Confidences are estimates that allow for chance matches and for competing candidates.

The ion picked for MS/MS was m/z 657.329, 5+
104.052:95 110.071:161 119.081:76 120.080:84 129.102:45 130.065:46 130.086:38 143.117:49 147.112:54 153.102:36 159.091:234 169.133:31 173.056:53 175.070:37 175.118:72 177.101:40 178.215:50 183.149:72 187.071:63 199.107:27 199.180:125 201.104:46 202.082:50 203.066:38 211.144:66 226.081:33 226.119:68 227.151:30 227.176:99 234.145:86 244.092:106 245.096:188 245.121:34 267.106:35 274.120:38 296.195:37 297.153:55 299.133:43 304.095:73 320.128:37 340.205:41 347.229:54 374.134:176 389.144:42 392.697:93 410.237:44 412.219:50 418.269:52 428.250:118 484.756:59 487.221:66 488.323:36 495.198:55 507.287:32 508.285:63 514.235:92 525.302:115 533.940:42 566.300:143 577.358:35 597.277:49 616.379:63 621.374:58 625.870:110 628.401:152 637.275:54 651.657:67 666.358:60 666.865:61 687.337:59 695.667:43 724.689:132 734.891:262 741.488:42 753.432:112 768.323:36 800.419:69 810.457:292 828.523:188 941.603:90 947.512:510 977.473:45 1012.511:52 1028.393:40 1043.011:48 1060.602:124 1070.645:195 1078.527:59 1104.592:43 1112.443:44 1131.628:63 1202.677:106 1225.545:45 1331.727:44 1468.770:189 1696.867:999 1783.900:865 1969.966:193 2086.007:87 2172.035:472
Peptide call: LLSNPLMGDAVSDWSPMHEAAIHGHQLSLR
Conf.: confident
Also possible: none found
Modifications: none; Molecular formula: C143H224N42O43S2; Calculated mass: 3281.6074 Da; Matched intensity: 69%; Bonds covered: 21 of 29; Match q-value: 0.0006
Fragment assignments:
ion	m/z
y15	1696.867
y16	1783.900
y8	947.512
y19	2172.035
y7	810.457
y13^2	734.891
Imm-W	159.091
y17	1969.966
y13	1468.770
Imm-H	110.071
y15^3	566.300
y19^3	724.689
a2	199.180
y9	1060.602
b4	428.250
b5	525.302
y6	753.432
y11	1202.677
internal-GDA	244.092
b2	227.176
Imm-M	104.052
internal-PLMGD	514.235
internal-MGD	304.095
internal-PL-28	183.149
y1	175.118
y14^2	800.419
internal-PL	211.144
b5-17	508.285
internal-DA	187.071
y5	616.379
y10	1131.628
y12^2 M+1	666.865
y12^2	666.358
internal-PMHE	495.198
internal-PMHEAA	637.275
internal-GD	173.056
b10	1012.511
internal-LSNP	412.219
internal-SN	202.082
y18^2	1043.011
b4-18	410.237
y12	1331.727
internal-SNP	299.133
y18^3	695.667
y14^3	533.940
internal-SDW	389.144
internal-SD	203.066
internal-WS	274.120
b3-18	296.195
internal-SD-28	175.070
y4	488.323
internal-HE	267.106
b5-18	507.287

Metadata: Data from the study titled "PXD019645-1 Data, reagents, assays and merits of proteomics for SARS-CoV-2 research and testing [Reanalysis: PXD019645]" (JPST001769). Cleavage enzyme: trypsin. The instrument in this experiment was Orbitrap Fusion Lumos.